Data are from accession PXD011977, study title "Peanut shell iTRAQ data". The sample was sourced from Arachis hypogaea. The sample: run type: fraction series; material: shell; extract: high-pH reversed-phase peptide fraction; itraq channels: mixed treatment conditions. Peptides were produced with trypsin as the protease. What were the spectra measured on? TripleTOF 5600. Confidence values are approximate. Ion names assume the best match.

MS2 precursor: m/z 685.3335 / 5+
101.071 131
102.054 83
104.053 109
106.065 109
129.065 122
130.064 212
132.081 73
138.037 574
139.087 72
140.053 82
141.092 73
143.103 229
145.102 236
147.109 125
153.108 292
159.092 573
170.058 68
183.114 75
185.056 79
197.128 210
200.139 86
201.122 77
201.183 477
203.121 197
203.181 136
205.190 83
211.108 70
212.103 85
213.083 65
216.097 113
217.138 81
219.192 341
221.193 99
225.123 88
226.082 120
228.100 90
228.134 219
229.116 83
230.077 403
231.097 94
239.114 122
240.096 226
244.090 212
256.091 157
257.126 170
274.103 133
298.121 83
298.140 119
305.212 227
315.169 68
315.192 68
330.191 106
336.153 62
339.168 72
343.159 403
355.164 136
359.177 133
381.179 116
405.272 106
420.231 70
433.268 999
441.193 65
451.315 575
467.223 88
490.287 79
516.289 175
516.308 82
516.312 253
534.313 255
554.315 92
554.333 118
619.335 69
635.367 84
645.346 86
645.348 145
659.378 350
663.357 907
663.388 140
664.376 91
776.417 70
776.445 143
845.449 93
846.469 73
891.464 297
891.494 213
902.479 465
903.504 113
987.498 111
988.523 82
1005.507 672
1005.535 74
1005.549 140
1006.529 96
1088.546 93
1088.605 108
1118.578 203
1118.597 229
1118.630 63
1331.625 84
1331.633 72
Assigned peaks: Imm-Q (101.071); Imm-E (102.054); Imm-M (104.053); Imm-W (159.092); internal-DGT-H2O (256.091); internal-DGT (274.103); cleaved tag (305.212); internal-IDN (343.159); a1 (405.272); b1 (433.268); y1 (451.315); b2-H2O (516.308); b2 (534.313); a3 (635.367); b3-H2O (645.348); b3 (663.357); b4 (776.445); b5 (891.464); b6-H2O (987.498); b6 (1005.507)
Likeliest peptide: (itraq8)-QTEIDNFM(ox)VQQLDGTVNEWGWC(cam)K(itraq8), probable
Modifications: an iTRAQ 8-plex tag on the N-terminus, oxidation on M8, carbamidomethylation on C22 and an iTRAQ 8-plex tag on K23; Elemental formula: C136[13C]14H228N38[15N]2O47S2; Mass error: -6.5 ppm; Cleavages seen: 7 of 22; Residues the ladder does not order: F7-C22